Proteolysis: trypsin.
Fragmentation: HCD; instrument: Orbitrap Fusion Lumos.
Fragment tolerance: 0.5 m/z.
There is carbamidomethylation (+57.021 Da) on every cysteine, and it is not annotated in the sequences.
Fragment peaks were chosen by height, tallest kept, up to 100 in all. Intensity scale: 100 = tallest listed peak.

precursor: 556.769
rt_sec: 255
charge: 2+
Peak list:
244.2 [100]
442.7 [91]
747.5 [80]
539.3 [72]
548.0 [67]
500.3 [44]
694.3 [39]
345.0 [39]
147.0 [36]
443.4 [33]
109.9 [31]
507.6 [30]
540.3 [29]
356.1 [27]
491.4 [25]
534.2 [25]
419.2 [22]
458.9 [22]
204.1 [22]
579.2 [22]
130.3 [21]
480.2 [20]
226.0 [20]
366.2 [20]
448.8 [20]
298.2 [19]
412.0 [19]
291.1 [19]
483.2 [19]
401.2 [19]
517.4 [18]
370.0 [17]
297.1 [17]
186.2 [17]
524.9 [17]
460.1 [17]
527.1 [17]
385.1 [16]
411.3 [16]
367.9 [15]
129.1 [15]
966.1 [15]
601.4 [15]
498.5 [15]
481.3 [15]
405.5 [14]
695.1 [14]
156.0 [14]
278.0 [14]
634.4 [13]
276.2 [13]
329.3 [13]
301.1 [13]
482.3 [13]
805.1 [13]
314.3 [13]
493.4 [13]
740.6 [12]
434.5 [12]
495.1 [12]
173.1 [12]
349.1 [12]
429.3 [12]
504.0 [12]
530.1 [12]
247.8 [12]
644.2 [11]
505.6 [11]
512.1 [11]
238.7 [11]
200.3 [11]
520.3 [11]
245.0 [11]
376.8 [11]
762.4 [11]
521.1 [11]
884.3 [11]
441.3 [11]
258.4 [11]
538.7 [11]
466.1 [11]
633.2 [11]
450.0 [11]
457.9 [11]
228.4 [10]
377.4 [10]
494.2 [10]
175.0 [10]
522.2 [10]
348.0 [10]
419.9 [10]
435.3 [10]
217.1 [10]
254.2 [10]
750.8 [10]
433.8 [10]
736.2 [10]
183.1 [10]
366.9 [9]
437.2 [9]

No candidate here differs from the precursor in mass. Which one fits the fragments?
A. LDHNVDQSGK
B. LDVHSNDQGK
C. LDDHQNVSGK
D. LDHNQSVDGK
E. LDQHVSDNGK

Candidate A. Counting the matched b and y ions gives 17 for A, 7 for B, 11 for C, 13 for D and 9 for E.

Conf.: very strong, 99%
Peak annotations:
mz,ion
109.9,imm H
129.1,y1-H2O
147.0,y1
204.1,y2
291.1,y3
366.2,b3
401.2,y4-H2O
419.2,y4
442.7,y8²⁺
480.2,b4
500.3,y9²⁺
534.2,y5
548.0,parent-H2O²⁺
579.2,b5
633.2,y6
694.3,b6
747.5,y7